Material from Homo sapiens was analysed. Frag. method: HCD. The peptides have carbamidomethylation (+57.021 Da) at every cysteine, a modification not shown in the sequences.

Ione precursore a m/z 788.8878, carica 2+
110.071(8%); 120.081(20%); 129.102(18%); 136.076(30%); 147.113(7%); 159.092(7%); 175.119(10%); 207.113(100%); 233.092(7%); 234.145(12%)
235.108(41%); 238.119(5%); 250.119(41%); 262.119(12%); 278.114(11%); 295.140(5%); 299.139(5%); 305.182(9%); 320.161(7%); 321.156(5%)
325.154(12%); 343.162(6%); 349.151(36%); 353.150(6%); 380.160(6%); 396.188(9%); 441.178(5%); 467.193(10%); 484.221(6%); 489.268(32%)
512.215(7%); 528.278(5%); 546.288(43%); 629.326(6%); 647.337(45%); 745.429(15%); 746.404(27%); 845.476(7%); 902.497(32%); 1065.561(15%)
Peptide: SFNYYGVVTGPSASK (99%)
Modified residues: none
Formula: C72H105N17O23
Error: +2.6 ppm
Explained intensity: 85%
Source protein: BRO1 domain-containing protein BROX (BROX, Q5VW32)
Residues the ladder does not order: S1-F2, P11-S12
Explained peaks: imm(F) (120.081); y1-H2O (129.102); imm(Y) (136.076); y1 (147.113); a2 (207.113); y2 (234.145); b2 (235.108); int(NY-CO) (250.119); int(FN) (262.119); int(NY) (278.114); y3 (305.182); int(YGV) (320.161); a3 (321.156); int(TGPS) (343.162); b3 (349.151); int(NYY) (441.178); a4 (484.221); y5 (489.268); b4 (512.215); y6-H2O (528.278); y6 (546.288); y7-H2O (629.326); y7 (647.337); y8 (746.404); y9 (845.476); y10 (902.497); y11 (1065.561)